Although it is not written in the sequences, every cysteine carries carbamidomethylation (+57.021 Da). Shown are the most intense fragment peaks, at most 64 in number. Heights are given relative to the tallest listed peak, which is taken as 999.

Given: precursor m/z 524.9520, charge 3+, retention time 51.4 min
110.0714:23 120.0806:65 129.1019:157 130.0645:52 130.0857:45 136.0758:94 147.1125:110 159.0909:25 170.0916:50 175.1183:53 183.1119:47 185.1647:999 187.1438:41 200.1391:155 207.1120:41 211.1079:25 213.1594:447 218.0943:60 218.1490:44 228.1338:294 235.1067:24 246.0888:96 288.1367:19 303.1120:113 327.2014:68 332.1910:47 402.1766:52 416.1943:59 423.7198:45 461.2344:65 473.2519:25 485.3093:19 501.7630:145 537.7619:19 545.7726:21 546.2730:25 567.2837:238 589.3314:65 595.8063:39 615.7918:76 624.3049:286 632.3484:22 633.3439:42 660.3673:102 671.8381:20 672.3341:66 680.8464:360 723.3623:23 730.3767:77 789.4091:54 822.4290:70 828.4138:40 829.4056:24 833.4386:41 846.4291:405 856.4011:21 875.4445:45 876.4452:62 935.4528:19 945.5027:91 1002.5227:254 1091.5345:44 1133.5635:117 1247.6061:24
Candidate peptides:
* IVINMGVGEAKENAK (prob. 99%)
Modified residues: none; Elemental formula: C67H117N19O22S; Mass error: +0.0 ppm; Share of listed intensity explained: 84%; Backbone bonds with an ion: 14 of 14; Measured neutral mass: 1571.834 Da; Residues whose order the peaks leave open: none
Annotation: a2 (185.16); b2 (213.16); y8 (846.43); y13++ (680.85); internal IN (228.13); y12++ (624.30); y10 (1002.52); y11++ (567.28); y1-H2O (129.10); y2-H2O (200.14); y10++ (501.76); y11 (1133.56); internal NMG (303.11); y1 (147.11); y6 (660.37); internal NM (246.09); y9 (945.50); y14++ (730.38); y12-NH3++ (615.79); internal VIN (327.20); y13-NH3++ (672.33); y5 (589.33); y4 (461.23); internal NM-CO (218.09); internal INMG (416.19); y7 (789.41); internal NMGV (402.18); y3 (332.19); y1-NH3 (130.09); y8++ (423.72); y2 (218.15); y8-H2O (828.41); y9++ (473.25); y8-NH3 (829.41); y12 (1247.61); y13-H2O++ (671.84); internal MGV (288.14)

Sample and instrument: enzyme=trypsin.